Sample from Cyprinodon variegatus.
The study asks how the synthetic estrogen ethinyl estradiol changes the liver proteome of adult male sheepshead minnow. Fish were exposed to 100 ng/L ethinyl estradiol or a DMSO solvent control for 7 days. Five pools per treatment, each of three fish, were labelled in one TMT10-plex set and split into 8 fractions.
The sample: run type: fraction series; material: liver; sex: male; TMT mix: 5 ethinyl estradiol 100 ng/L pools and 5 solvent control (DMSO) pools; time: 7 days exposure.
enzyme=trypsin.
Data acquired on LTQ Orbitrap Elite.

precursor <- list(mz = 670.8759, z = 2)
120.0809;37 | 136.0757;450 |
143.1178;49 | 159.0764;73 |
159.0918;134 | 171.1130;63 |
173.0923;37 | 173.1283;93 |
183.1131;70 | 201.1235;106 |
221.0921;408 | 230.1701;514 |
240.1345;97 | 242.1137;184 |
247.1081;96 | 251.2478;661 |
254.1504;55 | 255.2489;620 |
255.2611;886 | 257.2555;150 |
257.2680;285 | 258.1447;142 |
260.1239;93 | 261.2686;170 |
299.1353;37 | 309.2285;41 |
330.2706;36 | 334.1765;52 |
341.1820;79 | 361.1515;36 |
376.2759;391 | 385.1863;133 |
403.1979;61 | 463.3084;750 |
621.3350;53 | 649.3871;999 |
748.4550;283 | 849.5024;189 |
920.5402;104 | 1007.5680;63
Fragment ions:
mz,ion
376.2759,y1 +K[TMT6plex]
463.3084,y2 +S
649.3871,y3 +W
748.4550,y4 +V
849.5024,y5 +T
920.5402,y6 +A
1007.5680,y7 +S
221.0921,b2 +YG
334.1765,b3 +L
403.1979,b4-18
143.1178,internal GL-28
159.0764,internal SA
171.1130,internal GL
173.0923,internal AT
173.1283,internal LS-28
183.1131,internal LS-18
201.1235,internal LS
240.1345,internal GLS-18
242.1137,internal SAT-18
258.1447,internal GLS
260.1239,internal SAT
136.0757,Imm-Y
159.0918,Imm-W
230.1701,whole tag
Possible identities: {"YGLSATVWSK[TMT6plex]": 0.99}
Mods: a TMT 6/10/11-plex tag on K10 | Theoretical neutral mass: 1339.7339 Da | Explained intensity: 62% | From protein: Aldehyde dehydrogenase 8 family, member A1 (A0A3Q2C7C0) | Residues: 396-405 | Protein's organism: Cyprinodon variegatus